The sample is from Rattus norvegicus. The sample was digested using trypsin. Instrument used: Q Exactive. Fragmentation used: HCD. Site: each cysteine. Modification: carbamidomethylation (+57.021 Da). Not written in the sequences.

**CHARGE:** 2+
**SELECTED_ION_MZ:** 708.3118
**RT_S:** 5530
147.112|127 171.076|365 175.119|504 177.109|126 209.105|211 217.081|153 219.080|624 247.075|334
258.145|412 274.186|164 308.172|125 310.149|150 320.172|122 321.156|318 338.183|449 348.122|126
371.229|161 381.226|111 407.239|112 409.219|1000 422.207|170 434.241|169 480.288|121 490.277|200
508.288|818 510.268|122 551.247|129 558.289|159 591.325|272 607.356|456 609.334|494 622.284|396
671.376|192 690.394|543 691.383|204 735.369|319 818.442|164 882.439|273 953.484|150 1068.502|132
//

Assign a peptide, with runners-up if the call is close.
DMTDAFLAEM[+15.9949]QK
Chance of being right: 0.99

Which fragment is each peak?
mz,ion
147.112,y1 +K
422.207,y3 +M[+15.9949]Q
551.247,y4 +E
622.284,y5 +A
735.369,y6 +L
882.439,y7 +F
953.484,y8 +A
1068.502,y9 +D
247.075,b2 +DM
348.122,b3 +T
258.145,y2-NH3
558.289,y5-CH4SO
671.376,y6-CH4SO
818.442,y7-CH4SO
219.080,a2

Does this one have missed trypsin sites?
None present.

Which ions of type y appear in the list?
y1, y3, y4, y5, y6, y7, y8 and y9.

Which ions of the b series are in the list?
b2 and b3.

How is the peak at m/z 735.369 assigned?
The annotation at m/z 735.369 is y6, which stands for the last 6 residues (LAEMQK), charge 1+.